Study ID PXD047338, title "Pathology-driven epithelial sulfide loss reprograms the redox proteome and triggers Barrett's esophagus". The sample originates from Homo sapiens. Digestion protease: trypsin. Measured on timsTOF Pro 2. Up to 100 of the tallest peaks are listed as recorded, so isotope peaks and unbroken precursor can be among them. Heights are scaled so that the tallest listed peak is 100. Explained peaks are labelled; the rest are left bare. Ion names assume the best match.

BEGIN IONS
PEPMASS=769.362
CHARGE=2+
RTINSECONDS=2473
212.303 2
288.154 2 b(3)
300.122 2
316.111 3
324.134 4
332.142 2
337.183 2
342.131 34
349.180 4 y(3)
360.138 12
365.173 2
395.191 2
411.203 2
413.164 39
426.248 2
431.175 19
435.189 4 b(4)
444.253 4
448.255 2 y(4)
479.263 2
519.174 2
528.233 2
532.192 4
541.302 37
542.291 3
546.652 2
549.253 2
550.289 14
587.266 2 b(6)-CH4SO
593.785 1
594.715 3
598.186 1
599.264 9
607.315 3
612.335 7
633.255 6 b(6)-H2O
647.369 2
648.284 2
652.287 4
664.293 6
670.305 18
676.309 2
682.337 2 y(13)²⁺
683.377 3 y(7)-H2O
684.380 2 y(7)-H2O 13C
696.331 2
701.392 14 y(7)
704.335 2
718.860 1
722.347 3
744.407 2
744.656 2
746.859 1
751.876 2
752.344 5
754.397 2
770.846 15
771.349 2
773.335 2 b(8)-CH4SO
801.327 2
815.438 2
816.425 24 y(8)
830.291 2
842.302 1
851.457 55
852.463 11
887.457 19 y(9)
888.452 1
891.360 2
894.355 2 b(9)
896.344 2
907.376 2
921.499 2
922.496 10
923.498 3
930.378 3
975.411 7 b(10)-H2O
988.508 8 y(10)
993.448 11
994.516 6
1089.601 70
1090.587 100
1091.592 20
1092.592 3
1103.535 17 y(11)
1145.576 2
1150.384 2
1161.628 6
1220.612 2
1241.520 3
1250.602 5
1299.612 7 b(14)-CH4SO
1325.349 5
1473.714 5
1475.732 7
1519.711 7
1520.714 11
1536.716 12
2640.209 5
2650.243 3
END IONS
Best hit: SSLM[Oxidation]DTADGVPVSSR
Match probability: 90%
Lower-ranked matches: n/a
Chemical formula: C61H104N18O26S
Calculated mass: 1536.7090 Da
Explained intensity: 16%
Bond coverage: 10 of 14
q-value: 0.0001
From protein: Disco-interacting protein 2 homolog B (DIP2B, Q9P265)
Species: Homo sapiens